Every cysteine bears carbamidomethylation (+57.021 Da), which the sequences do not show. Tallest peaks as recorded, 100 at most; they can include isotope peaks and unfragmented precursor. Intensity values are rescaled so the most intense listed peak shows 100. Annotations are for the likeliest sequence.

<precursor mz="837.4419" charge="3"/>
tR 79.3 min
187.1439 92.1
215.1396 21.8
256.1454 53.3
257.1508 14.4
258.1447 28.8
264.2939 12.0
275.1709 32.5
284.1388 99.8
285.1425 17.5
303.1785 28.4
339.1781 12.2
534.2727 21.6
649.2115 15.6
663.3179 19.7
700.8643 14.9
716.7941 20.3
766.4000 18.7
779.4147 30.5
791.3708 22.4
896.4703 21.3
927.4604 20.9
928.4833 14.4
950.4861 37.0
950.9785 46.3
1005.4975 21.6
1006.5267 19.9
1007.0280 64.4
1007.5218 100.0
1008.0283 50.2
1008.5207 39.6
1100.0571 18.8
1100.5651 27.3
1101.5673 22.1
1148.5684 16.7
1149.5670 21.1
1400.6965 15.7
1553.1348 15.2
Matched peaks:
275.1709,y2+
534.2727,y4+
663.3179,y5+
791.3708,y6+
1005.4975,y8+
700.8643,y11++
950.4861,y15++
1007.0280,y16++
1100.0571,y17++
215.1396,b2+
258.1447,y2-NH3+
187.1439,a2+
256.1454,internal PW-CO
284.1388,internal PW
257.1508,internal PW-CO isotope
285.1425,internal PW isotope
1007.5218,y16++ isotope
1008.0283,y16++ 2nd isotope
1100.5651,y17++ isotope
Proposed peptides:
- TIPWLEDRVPQK[Acetyl]TIQEMQQK, confident
Mods: acetylation on K12
Monoisotopic mass: 2509.2999 Da
Precursor mass error: +1.6 ppm
Matched intensity: 66%
Bonds covered: 10 of 19
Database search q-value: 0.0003
From protein: Alpha-actinin-4 (ACTN4, O43707)
Organism: Homo sapiens
Measured neutral mass: 2509.304 Da

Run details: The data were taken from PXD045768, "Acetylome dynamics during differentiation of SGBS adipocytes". The sample was prepared from Homo sapiens. The study follows how protein lysine acetylation changes as human SGBS preadipocytes differentiate into mature adipocytes. Cells were sampled at the start of differentiation (day 0), at an intermediate stage (day 6) and at the end (day 12), in triplicate. Acetylated peptides were enriched and measured by label-free proteomics alongside the complementary proteome. The sample: strain: SGBS; material: differentiating adipocytes (cells); treatment: adipogenic differentiation; extract: acetyl-lysine immunoaffinity enriched peptides. Enzyme: trypsin. For these measurements the instrument was Q Exactive HF.